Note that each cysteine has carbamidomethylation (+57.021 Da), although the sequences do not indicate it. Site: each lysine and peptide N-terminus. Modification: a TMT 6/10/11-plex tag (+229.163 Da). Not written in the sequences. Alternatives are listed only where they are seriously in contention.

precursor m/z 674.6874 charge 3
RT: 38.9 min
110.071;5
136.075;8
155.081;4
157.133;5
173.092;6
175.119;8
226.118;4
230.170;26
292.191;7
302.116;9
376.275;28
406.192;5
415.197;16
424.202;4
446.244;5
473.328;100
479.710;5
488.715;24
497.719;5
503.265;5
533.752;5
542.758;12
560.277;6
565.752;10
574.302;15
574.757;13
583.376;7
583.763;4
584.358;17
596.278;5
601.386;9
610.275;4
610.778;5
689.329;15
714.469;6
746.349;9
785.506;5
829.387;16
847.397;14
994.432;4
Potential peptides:
  SEGAN[+0.9840]GTM[+15.9949]ATAAIQPK: very high, 99%
Mods: deamidation on N5 and oxidation on M8; Error: -5.0 ppm; Backbone bonds with an ion: 12 of 15; From protein: SH3 domain-containing kinase-binding protein 1 (Sh3kbp1, Q8R550); Residues: 237-252; Measured neutral mass: 2021.040 Da
Explained peaks: int. AT-H2O at 155.081, int. AT at 173.092, int. QP at 226.118, tag ion at 230.170, y1 at 376.275, b2 at 446.244, y2 at 473.328, b3 at 503.265, b4 at 574.302, y3-H2O at 583.376, y3-NH3 at 584.358, y3 at 601.386, b5 at 689.329, y4 at 714.469, b6 at 746.349, y5 at 785.506, b7-H2O at 829.387, b7 at 847.397, b8 at 994.432

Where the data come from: The sample comes from Mus musculus. Sample details: material: CD4+ T cell blasts; extract: streptavidin affinity purification; mixed: p110δ-AviTag vs control pull-down, unstimulated vs TCR-stimulated. The sample was digested using trypsin. Instrument: Q Exactive Plus (fragmentation by HCD).